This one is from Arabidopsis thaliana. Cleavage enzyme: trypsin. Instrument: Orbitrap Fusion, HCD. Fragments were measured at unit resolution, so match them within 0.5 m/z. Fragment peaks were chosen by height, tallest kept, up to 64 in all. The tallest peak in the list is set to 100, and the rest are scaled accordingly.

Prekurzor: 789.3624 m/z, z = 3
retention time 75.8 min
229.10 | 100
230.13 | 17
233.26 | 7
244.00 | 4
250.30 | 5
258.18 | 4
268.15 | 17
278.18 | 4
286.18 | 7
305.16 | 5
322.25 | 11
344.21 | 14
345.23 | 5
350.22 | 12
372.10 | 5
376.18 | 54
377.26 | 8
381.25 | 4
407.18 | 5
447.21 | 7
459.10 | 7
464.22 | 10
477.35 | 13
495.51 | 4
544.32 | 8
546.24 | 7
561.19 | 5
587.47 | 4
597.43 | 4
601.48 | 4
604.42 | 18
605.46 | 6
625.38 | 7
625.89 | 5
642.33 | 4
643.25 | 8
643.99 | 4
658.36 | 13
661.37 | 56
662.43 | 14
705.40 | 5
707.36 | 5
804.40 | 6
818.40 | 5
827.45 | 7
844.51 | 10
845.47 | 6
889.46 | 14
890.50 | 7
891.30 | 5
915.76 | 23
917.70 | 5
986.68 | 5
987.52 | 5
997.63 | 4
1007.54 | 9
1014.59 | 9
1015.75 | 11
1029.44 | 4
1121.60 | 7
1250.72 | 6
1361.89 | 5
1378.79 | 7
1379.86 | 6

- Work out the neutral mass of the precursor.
  That works out to 2365.065 Da: (m/z − 1.00728) × 3.

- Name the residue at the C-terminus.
  Leucine or isoleucine [L/I].

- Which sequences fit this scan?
  WYNPPWYNEQVPSTPYDPL (99%)

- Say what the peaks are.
  y2 229.10
y3 344.21
y5 604.42
y6 705.40
y8 889.46
b2 350.22
b3 464.22
b5 658.36
b6 844.51
b7 1007.54
b8 1121.60
b9 1250.72
b9²⁺ 625.89
b10 1378.79
b3-NH3 447.21
b4-NH3 544.32
b6-NH3 827.45
a2 322.25
y5 M+1 605.46
b6 M+1 845.47
y8 M+1 890.50
b10 M+1 1379.86

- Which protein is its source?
  Asparagine synthetase [glutamine-hydrolyzing] 2 (ASN2, Q9LV77), residues 190 to 208 (shared; other genes: 1).

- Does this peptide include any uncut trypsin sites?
  Missed cleavages: none.